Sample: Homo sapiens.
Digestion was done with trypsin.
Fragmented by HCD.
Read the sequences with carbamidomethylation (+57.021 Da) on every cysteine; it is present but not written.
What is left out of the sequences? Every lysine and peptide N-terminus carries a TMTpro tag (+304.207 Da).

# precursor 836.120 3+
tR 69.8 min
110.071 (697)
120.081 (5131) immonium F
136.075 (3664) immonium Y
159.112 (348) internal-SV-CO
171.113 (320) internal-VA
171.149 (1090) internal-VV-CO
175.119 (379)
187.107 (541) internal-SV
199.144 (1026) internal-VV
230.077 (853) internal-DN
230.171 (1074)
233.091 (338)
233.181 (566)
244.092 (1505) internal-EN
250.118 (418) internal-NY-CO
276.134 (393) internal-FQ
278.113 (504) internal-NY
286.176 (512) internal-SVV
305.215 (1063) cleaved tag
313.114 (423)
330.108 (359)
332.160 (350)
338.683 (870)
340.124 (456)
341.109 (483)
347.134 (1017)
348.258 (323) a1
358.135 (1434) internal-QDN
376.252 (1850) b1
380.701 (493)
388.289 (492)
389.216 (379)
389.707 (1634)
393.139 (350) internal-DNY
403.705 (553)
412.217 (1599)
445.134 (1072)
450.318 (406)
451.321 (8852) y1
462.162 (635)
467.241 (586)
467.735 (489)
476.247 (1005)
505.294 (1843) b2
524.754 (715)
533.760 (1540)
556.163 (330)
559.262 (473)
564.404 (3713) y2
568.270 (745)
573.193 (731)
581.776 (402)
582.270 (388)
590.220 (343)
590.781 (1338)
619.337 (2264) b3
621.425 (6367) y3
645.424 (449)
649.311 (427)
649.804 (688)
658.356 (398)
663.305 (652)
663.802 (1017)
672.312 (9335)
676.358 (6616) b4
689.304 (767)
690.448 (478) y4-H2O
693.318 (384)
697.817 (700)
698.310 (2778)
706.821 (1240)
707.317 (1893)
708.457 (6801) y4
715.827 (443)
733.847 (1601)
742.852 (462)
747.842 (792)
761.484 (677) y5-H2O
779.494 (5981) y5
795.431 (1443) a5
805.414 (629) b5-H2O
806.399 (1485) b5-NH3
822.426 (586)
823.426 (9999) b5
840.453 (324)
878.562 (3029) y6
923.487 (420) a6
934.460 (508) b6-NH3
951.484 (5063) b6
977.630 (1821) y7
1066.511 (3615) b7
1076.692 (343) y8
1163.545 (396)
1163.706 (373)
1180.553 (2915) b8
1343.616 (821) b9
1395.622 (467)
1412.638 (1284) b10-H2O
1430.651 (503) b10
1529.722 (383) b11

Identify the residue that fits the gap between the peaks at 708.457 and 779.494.
Peak-to-peak difference 71.037; matches alanine (A), residue mass 71.037.

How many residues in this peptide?
It has 18 residues.

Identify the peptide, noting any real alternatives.
AENGFQDNYSVVVASGLK (firm)

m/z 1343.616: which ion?
m/z 1343.616 represents b9, namely the first 9 residues (AENGFQDNY), charge 1+.

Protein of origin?
Dual E2 ubiquitin-conjugating enzyme/E3 ubiquitin-protein ligase BIRC6 (BIRC6, Q9NR09), residues 3904 to 3921.